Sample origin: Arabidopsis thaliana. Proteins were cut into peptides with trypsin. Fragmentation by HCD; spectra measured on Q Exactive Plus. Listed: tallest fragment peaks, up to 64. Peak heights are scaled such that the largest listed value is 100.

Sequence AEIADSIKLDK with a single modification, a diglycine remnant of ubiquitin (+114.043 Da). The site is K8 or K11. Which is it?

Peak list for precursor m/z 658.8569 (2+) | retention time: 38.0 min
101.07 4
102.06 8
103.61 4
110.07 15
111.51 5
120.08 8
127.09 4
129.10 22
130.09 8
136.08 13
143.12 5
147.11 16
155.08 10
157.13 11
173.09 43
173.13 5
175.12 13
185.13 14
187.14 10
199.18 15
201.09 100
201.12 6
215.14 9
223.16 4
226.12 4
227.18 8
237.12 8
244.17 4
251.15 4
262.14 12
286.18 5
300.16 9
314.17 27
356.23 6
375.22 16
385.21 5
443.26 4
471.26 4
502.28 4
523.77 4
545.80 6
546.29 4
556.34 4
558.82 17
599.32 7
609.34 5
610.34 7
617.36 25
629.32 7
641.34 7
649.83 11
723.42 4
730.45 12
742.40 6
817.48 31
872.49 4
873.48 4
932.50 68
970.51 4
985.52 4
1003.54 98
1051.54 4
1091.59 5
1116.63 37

What is seen for y1 at 147.11, y2 at 262.14 and y3 at 375.22 fits K8 and does not fit K11. The site is K8, that is, AEIADSIK[+114.0429]LDK.

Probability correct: 99%
Peak identities: {"b2": 201.09, "y8": 1003.54, "y7": 932.50, "a2": 173.09, "y9": 1116.63, "y6": 817.48, "b3": 314.17, "y4": 617.36, "y1-H2O": 129.10, "y9^2": 558.82, "y1": 147.11, "y3": 375.22, "int(IA)": 185.13, "y5": 730.45, "y2": 262.14, "int(IA-CO)": 157.13, "int(IAD)": 300.16, "y1-NH3": 130.09, "imm(E)": 102.06, "int(IK[+114.0429])": 356.23, "int(SI)": 201.12, "a3": 286.18, "int(SI-CO)": 173.13, "b4": 385.21, "y8^2": 502.28, "int(SIK[+114.0429])": 443.26, "int(K[+114.0429]LD)": 471.26, "int(SIK[+114.0429]L)": 556.34}